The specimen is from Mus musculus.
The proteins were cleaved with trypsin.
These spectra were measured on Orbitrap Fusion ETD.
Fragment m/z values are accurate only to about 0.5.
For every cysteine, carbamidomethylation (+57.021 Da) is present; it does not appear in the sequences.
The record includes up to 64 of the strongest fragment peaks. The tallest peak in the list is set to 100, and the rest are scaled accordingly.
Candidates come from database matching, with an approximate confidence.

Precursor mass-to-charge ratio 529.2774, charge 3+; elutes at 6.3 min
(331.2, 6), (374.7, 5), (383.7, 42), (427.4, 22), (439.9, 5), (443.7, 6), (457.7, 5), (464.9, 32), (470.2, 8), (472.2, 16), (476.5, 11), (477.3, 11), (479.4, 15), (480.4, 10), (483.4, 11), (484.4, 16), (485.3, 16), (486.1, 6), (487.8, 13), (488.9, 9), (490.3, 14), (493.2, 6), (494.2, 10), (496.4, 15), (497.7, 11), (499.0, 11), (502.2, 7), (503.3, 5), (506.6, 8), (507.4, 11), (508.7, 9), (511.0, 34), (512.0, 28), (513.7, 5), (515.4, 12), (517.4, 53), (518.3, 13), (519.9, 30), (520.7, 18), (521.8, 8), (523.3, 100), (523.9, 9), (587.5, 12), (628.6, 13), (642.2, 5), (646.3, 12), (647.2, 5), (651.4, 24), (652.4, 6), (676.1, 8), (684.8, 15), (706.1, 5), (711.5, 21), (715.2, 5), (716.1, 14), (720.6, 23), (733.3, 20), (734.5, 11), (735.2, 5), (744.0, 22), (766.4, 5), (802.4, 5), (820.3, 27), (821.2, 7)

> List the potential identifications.
1. VGKKSEHSSEGELAK [99%]

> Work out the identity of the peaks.
p-18(3+) 523.3, y5 517.4, b7(2+) 383.7, y8 820.3, y12(2+) 651.4, b14(2+) 720.6, y14(2+) 744.0, b8(2+) 427.4, y7 733.3, b13(2+) 684.8, y9(2+) 479.4, y5 13C 518.3, b12(2+) 628.6, y6 646.3, y11(2+) 587.5, y7 13C 734.5, y8 13C 821.2, y3 331.2, b7 766.4, y6 13C 647.2

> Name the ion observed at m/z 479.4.
The ion y9(2+) accounts for m/z 479.4: the last 9 residues (HSSEGELAK), charge 2+.

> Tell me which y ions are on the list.
y3, y5, y6, y7, y8, y9, y11, y12 and y14.

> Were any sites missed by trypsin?
Yes, 2: after K3 and K4.

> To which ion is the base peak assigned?
mz=523.3; ion=p-18(3+); description=the whole peptide after loss of water